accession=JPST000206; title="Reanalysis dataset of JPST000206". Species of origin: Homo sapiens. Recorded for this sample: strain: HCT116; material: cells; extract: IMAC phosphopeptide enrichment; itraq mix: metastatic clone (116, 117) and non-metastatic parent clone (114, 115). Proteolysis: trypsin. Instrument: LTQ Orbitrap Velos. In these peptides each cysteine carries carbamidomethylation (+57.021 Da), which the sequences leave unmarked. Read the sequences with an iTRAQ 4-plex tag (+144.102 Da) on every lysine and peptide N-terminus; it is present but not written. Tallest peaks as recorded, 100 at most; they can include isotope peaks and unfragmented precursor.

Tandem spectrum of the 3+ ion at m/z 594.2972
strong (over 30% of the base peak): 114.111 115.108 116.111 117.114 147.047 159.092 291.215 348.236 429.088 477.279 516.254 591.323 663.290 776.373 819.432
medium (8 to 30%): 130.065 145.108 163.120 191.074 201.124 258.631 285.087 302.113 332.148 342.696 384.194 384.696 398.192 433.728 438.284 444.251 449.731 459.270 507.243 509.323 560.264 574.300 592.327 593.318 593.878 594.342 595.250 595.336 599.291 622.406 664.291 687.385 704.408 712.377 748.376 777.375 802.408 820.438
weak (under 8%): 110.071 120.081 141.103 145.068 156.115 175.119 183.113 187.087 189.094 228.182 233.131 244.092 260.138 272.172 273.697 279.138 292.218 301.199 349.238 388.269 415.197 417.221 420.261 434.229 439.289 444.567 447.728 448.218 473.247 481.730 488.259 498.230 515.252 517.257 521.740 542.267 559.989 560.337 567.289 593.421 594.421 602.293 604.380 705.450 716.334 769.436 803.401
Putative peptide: DGQAM[+15.9949]LWDLNEGK
Estimated probability: 0.99
PTMs: oxidation on M5 | Elemental formula: C71[13C]6H121N19[15N]2O25S | Explained intensity: 62% | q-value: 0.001 | Protein's organism: Homo sapiens | Residues whose order the peaks leave open: G2-A4
Peak identities:
y1 291.215
y2 348.236
y3 477.279
y4 591.323
y5 704.408
y6 819.432
b1 260.138
b4 516.254
b5 663.290
b6 776.373
y3-H2O 459.270
y4-NH3 574.300
y5-NH3 687.385
y6-NH3 802.408
b5-CH4SO 599.291
b6-CH4SO 712.377
a3 417.221
a4 488.259
a6 748.376
int. NE 244.092
int. WD 302.113
int. LWD 415.197
imm W 159.092
tag ion 145.108
reporter ion 114.111
reporter ion 115.108
reporter ion 116.111
reporter ion 117.114
y1 13C 292.218
y2 13C 349.238
b4 13C 517.257
y4 13C 592.327
b5 13C 664.291
b6 13C 777.375
y6-NH3 13C 803.401
y6 13C 820.438